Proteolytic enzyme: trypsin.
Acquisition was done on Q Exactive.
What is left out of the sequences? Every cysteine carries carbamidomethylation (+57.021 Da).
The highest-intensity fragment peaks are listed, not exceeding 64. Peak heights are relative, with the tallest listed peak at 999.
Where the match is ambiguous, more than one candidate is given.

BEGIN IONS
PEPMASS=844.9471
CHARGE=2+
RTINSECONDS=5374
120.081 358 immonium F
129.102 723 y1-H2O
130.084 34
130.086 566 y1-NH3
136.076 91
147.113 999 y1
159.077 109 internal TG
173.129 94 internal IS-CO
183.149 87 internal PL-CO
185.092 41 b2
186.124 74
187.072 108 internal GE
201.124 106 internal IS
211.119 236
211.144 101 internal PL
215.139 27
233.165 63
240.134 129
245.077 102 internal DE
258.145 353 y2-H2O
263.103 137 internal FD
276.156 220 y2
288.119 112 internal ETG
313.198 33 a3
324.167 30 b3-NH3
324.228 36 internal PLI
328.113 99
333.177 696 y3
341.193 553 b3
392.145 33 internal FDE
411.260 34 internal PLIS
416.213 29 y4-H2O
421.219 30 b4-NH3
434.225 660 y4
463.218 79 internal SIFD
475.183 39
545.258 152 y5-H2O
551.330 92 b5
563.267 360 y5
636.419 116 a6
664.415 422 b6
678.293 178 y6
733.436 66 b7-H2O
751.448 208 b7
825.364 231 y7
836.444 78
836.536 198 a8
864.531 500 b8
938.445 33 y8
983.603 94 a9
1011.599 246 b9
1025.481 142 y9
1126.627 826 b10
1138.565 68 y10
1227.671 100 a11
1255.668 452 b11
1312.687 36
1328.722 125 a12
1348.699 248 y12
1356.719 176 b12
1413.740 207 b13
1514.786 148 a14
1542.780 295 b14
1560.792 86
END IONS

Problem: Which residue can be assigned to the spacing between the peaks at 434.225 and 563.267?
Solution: The observed gap, 129.042, agrees with the residue mass of glutamate (E), 129.043.

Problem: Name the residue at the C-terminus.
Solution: Lysine, symbol K.

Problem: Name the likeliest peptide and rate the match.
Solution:
#1 (ac)-AARPLISIFDETGEK (99%)

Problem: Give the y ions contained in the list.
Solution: y1, y2, y3, y4, y5, y6, y7, y8, y9, y10 and y12.

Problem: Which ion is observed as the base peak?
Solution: Ion: y1. m/z: 147.113. Corresponds to the last residue (K), charge 1+.